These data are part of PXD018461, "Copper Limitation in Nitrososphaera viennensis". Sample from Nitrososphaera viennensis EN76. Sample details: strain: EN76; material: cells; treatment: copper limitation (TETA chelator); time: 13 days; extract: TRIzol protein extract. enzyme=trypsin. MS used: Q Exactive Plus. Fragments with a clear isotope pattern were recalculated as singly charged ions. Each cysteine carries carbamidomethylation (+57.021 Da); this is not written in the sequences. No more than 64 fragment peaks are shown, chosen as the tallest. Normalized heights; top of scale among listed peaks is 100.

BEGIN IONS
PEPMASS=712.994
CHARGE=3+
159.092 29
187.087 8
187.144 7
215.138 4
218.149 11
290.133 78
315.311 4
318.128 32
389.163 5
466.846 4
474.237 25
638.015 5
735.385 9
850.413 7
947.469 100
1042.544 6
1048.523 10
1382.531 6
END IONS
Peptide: MWAGQNWNTTPDIMCLAK
Estimated probability: 0.90
Mods: only the fixed ones | Molecular formula: C93H141N25O27S3 | Calculated monoisotopic mass: 2135.9591 Da | Intensity explained: 87% | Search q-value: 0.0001 | From protein: Acetylornithine and succinylornithine aminotransferase (argD1, A0A060HL43) | Residues: 225-242 | Species: Nitrososphaera viennensis | Precursor neutral mass: 2135.960 Da | Order not fixed by the main ion series: M1-W2, G4-T9, I13-L16, A17-K18
Peak identities: 159.09 = W immonium; 218.15 = y2; 290.13 = a2; 318.13 = b2; 389.16 = b3; 474.24 = y8^2; 735.39 = y6; 850.41 = y7; 947.47 = y8; 1048.52 = y9